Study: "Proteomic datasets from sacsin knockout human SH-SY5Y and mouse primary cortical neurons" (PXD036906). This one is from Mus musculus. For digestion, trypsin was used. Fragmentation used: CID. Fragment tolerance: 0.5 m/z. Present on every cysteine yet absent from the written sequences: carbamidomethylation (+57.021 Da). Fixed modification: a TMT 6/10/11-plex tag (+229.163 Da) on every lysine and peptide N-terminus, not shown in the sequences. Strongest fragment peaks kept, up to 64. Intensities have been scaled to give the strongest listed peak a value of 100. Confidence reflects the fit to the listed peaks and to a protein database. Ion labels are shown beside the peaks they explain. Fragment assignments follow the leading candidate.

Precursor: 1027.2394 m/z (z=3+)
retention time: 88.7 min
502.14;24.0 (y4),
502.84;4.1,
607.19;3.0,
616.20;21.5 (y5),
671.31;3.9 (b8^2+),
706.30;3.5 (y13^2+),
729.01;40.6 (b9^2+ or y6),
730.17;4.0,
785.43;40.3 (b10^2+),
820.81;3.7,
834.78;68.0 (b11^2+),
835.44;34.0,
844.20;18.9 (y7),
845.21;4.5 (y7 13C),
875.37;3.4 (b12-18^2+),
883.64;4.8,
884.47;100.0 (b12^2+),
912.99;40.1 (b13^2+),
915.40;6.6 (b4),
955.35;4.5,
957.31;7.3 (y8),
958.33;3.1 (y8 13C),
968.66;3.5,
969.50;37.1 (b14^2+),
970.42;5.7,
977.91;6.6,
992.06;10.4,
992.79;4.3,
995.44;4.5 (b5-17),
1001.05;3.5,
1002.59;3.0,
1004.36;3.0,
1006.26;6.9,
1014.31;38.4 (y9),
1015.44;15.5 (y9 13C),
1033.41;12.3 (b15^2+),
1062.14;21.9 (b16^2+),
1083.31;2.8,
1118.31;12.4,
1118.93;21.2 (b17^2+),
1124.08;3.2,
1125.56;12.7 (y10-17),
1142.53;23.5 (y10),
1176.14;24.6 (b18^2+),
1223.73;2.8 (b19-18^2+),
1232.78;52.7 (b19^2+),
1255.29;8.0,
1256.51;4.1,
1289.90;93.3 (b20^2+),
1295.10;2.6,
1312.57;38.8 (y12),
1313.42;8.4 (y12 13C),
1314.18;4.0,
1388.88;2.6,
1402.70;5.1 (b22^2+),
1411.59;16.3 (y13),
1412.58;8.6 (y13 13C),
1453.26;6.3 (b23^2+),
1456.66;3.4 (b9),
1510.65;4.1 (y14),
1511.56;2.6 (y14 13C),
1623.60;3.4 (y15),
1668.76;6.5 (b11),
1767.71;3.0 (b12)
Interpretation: KLSQPAEEDLVVGLQGLDLNPETR, near certain
Elemental formula: C129[13C]8H229N33[15N]2O44; Calculated monoisotopic mass: 3078.6967 Da; Bond coverage: 16 of 23; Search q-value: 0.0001; Measured neutral mass: 3078.696 Da; Residues whose order the peaks leave open: K1-Q4, P5-E8, P21-E22